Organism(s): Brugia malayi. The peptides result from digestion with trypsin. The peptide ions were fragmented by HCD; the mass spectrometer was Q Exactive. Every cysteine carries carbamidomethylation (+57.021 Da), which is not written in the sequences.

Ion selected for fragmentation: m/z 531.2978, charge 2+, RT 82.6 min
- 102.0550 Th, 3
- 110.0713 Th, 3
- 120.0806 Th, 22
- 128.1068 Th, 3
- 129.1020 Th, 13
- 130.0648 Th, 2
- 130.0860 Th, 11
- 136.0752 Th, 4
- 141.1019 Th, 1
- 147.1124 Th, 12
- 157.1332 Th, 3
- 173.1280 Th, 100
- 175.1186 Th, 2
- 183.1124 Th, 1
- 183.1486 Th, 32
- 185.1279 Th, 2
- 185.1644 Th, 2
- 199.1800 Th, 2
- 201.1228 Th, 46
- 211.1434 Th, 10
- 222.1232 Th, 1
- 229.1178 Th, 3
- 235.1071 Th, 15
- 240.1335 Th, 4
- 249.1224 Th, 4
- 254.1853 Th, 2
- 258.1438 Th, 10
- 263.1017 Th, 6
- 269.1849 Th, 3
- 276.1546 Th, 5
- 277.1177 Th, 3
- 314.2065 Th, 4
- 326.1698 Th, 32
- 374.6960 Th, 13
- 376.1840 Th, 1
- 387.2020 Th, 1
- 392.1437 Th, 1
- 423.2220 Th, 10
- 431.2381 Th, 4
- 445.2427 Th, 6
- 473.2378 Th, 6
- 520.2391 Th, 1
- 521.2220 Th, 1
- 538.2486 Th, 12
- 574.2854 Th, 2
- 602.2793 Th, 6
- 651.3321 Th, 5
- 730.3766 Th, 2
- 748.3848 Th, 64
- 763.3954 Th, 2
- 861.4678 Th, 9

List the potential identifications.
SLIPIDFEK
Reliability: 0.99

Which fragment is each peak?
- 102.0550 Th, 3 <Imm-E>
- 110.0713 Th, 3 <?>
- 120.0806 Th, 22 <Imm-F>
- 128.1068 Th, 3 <?>
- 129.1020 Th, 13 <y1-H2O+>
- 130.0648 Th, 2 <?>
- 130.0860 Th, 11 <y1-NH3+>
- 136.0752 Th, 4 <?>
- 141.1019 Th, 1 <?>
- 147.1124 Th, 12 <y1+>
- 157.1332 Th, 3 <?>
- 173.1280 Th, 100 <a2+>
- 175.1186 Th, 2 <?>
- 183.1124 Th, 1 <b2-H2O+>
- 183.1486 Th, 32 <int(IP-CO)>
- 185.1279 Th, 2 <?>
- 185.1644 Th, 2 <?>
- 199.1800 Th, 2 <?>
- 201.1228 Th, 46 <b2+>
- 211.1434 Th, 10 <int(IP)>
- 222.1232 Th, 1 <?>
- 229.1178 Th, 3 <int(ID)>
- 235.1071 Th, 15 <int(DF-CO)>
- 240.1335 Th, 4 <?>
- 249.1224 Th, 4 <int(FE-CO)>
- 254.1853 Th, 2 <?>
- 258.1438 Th, 10 <y2-H2O+>
- 263.1017 Th, 6 <int(DF)>
- 269.1849 Th, 3 <?>
- 276.1546 Th, 5 <y2+>
- 277.1177 Th, 3 <int(FE)>
- 314.2065 Th, 4 <b3+>
- 326.1698 Th, 32 <y5++>
- 374.6960 Th, 13 <y6++>
- 376.1840 Th, 1 <int(IDF)>
- 387.2020 Th, 1 <?>
- 392.1437 Th, 1 <int(DFE)>
- 423.2220 Th, 10 <y3+>
- 431.2381 Th, 4 <y7++>
- 445.2427 Th, 6 <?>
- 473.2378 Th, 6 <int(PIDF)>
- 520.2391 Th, 1 <y4-H2O+>
- 521.2220 Th, 1 <y4-NH3+>
- 538.2486 Th, 12 <y4+>
- 574.2854 Th, 2 <?>
- 602.2793 Th, 6 <int(PIDFE)>
- 651.3321 Th, 5 <y5+>
- 730.3766 Th, 2 <y6-H2O+>
- 748.3848 Th, 64 <y6+>
- 763.3954 Th, 2 <?>
- 861.4678 Th, 9 <y7+>